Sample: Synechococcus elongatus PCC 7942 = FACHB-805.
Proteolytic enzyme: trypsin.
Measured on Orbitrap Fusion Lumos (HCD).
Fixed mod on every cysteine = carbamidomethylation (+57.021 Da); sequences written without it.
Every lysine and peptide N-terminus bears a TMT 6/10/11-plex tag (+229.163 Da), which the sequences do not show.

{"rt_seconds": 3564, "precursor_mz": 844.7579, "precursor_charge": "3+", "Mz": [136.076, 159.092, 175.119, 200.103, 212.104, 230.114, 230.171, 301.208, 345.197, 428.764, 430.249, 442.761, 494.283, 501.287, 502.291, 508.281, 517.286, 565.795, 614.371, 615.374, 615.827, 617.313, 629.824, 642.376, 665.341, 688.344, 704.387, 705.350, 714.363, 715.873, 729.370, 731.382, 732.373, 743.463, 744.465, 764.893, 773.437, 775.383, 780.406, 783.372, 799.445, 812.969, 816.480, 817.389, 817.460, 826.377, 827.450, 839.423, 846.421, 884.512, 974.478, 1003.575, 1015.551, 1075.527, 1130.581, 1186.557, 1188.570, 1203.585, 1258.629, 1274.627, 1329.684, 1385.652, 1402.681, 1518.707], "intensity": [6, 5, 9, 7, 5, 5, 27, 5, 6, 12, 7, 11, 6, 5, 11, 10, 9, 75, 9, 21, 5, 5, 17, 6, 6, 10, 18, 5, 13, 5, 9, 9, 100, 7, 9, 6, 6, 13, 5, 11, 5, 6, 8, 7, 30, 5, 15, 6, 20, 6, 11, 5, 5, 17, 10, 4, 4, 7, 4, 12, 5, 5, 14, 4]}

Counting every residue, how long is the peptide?
It has 19 residues.

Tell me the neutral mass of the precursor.
That works out to 2531.252 Da: (m/z − 1.00728) × 3.

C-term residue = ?
Arginine (R).

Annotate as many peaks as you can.
159.092 is imm. W | 175.119 is y(1) | 212.104 is int(AAS-H2O) | 230.114 is int(AAS) | 230.171 is tag ion | 442.761 is b(5)++ | 508.281 is b(6)++ | 565.795 is b(7)++ | 617.313 is y(4) | 629.824 is b(8)++ | 665.341 is b(9)++ | 729.370 is b(10)++ | 775.383 is y(6) | 846.421 is y(7) | 884.512 is b(5) | 974.478 is y(8) | 1015.551 is b(6) | 1075.527 is y(9) | 1130.581 is b(7) | 1186.557 is y(10)-NH3 | 1203.585 is y(10) | 1258.629 is b(8) | 1274.627 is y(11) | 1329.684 is b(9) | 1385.652 is y(12)-NH3 | 1402.681 is y(12)

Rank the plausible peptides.
#1 RIEQQMN(+0.98)QAQTQAASWQQR: 99%

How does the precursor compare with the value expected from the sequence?
The computed m/z is 844.7573; the error is therefore +0.7 ppm.

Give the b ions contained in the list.
b5, b6, b7, b8, b9 and b10.

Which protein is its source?
Membrane-associated 30 kD protein-like (Synpcc7942_0794, Q31Q43), residues 56 to 74.